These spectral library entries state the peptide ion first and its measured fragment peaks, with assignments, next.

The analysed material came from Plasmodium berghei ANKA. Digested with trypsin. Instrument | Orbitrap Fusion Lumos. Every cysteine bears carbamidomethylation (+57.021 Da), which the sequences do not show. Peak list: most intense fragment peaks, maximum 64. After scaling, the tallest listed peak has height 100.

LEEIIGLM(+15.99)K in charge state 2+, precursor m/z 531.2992
102.055	10	immonium E
102.677	7	?
102.736	6	?
104.422	7	?
104.631	7	?
105.228	8	?
109.857	7	?
123.170	8	?
149.456	11	?
157.265	9	?
169.134	13	?
178.227	25	?
197.129	13	?
199.181	13	?
211.353	11	?
215.140	100	a2
217.137	17	?
220.044	13	?
243.135	75	b2
283.152	14	?
293.524	11	?
294.150	14	y2
318.335	16	?
372.178	36	b3
388.020	12	?
437.999	14	?
464.256	40	y4
495.840	14	?
496.087	12	?
513.340	17	y5-CH4SO
541.593	12	?
555.476	17	?
569.866	13	?
574.778	11	?
577.340	52	y5
626.420	16	?
702.404	13	?
737.457	17	?
755.468	26	y7-CH4SO
819.465	60	y7
948.510	21	y8
Chance of being right: 0.99

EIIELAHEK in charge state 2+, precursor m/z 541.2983
106.537	5	?
106.813	5	?
110.071	10	immonium H
111.588	6	?
115.203	5	?
119.082	7	?
129.103	8	y1-H2O
136.076	11	?
143.516	6	?
147.112	8	y1
155.987	7	?
156.101	6	?
163.498	6	?
173.129	8	?
185.706	7	?
196.416	7	?
197.129	32	?
197.643	7	?
198.263	7	?
204.853	7	?
205.814	7	?
215.140	100	a2
222.830	8	?
225.123	10	b2-H2O
232.070	10	?
243.135	45	b2
244.736	8	?
255.207	8	?
307.370	8	?
338.147	13	internal-AHE
338.209	20	b3-H2O
349.879	8	?
356.220	11	b3
413.216	39	y3
420.740	9	?
436.074	9	?
482.833	9	?
484.253	26	y4
532.800	14	?
597.337	40	y5
700.758	9	?
708.368	14	y6-H2O
726.380	58	y6
839.465	76	y7
1059.877	10	?
Chance of being right: 0.99

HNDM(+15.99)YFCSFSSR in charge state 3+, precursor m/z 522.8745
133.043	28	immonium C(cam)
136.076	74	immonium Y
145.450	11	?
147.113	16	?
149.046	26	?
167.056	31	?
169.053	16	?
173.165	11	?
175.119	19	y1
178.225	44	?
207.113	16	?
215.559	14	?
223.064	26	?
224.064	18	?
225.124	16	?
235.084	17	b2-NH3
252.110	28	b2
274.056	13	?
299.063	69	?
300.063	87	?
301.060	95	?
303.057	22	?
323.263	17	?
349.185	25	y3
362.029	24	?
367.138	21	b3
417.036	23	?
418.035	43	?
419.234	16	?
481.241	14	?
496.256	34	y4
513.780	20	?
514.174	78	b4
583.286	100	y5
649.242	23	a5
662.361	19	?
677.237	97	b5
743.316	90	y6
760.306	19	b6-CH4SO
792.480	38	?
938.317	15	?
1515.928	16	?
1532.201	17	?
Chance of being right: 0.99